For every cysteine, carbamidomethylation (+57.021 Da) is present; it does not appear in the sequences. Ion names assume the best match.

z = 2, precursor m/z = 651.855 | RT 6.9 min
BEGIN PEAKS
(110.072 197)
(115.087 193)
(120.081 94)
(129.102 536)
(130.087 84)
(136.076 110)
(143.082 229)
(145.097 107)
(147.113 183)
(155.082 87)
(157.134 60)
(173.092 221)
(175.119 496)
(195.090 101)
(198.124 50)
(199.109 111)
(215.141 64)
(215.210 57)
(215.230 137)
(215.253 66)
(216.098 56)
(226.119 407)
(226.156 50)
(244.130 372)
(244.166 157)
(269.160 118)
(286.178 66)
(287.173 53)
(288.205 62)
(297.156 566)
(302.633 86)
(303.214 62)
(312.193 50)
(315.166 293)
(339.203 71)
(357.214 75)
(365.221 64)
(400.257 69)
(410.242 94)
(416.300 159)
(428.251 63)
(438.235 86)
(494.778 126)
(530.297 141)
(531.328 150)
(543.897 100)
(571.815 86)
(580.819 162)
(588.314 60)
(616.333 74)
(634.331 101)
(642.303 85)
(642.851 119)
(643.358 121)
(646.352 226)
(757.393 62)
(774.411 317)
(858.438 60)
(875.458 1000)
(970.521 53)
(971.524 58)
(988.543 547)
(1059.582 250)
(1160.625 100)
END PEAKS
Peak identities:
a2	115.087
b2	143.082
internal AT-28	145.097
internal AT-18	155.082
internal AT	173.092
y1	175.119
internal LT	215.141
b3-18	226.119
b3	244.130
internal TAL	286.178
a4	287.173
b4-18	297.156
y2	303.214
b4	315.166
internal DLK	357.214
a5	400.257
b5-18	410.242
y3	416.300
b5	428.251
y7^2	438.235
y8^2	494.778
y9^2	530.297
y4	531.328
y10-18^2	571.815
y10^2	580.819
y11^2	616.333
prec-18^2	642.851
prec-18^2 13C	643.358
y5	646.352
y6-17	757.393
y6	774.411
y7-17	858.438
y7	875.458
y8-17	971.524
y8	988.543
y9	1059.582
y10	1160.625
Peptide call: AATALTQDDLKR, probability 0.99
Modifications: none
Elemental formula: C54H95N17O20
Intensity explained: 72%
Backbone bonds with an ion: 11 of 11
From protein: ribose-5-phosphate isomerase (LOC100840549, I1H368)
Protein positions: 42-53
Protein's organism: Brachypodium distachyon
Specificity: one end was not made by the enzyme
Residues the ladder does not order: none

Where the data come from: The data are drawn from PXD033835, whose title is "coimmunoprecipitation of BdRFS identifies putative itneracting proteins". The sample derives from Brachypodium distachyon. The protease here was trypsin. Which instrument and fragmentation? Q Exactive HF and HCD.